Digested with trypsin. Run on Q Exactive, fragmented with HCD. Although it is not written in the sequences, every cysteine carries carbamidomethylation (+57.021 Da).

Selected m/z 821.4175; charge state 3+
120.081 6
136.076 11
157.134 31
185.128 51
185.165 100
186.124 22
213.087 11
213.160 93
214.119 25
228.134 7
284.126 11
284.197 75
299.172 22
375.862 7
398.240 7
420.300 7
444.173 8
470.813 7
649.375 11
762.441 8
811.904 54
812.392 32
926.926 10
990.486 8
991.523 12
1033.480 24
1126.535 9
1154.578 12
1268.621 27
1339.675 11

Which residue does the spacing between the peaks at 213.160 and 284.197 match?
A residue mass of 71.037, that of alanine (A), matches the observed gap of 71.037.

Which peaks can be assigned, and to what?
185.128 -> y1, 420.300 -> y3, 649.375 -> y5, 991.523 -> y8, 1154.578 -> y9, 1268.621 -> y10, 1339.675 -> y11, 811.904 -> y14++, 926.926 -> y16++, 1033.480 -> y18++, 213.160 -> b2, 284.197 -> b3, 185.165 -> a2, 186.124 -> int. NV-CO, 213.087 -> int. DP, 214.119 -> int. NV, 228.134 -> int. IN, 284.126 -> int. PDA, 299.172 -> int. AIN, 398.240 -> int. AINV, 444.173 -> int. NVDD, 136.076 -> immonium Y

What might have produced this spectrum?
- VIAINVDDPDAANYNDINDVK[+8.0142]R[+10.0083]: almost certain, 99%

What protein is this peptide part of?
Inorganic pyrophosphatase (PPA1, Q15181, Homo sapiens), residues 156 to 177.

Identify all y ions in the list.
y1, y3, y5, y8, y9, y10, y11, y14, y16 and y18.

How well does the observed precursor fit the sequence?
The mass error is +4.2 ppm, as the calculated m/z is 821.4141.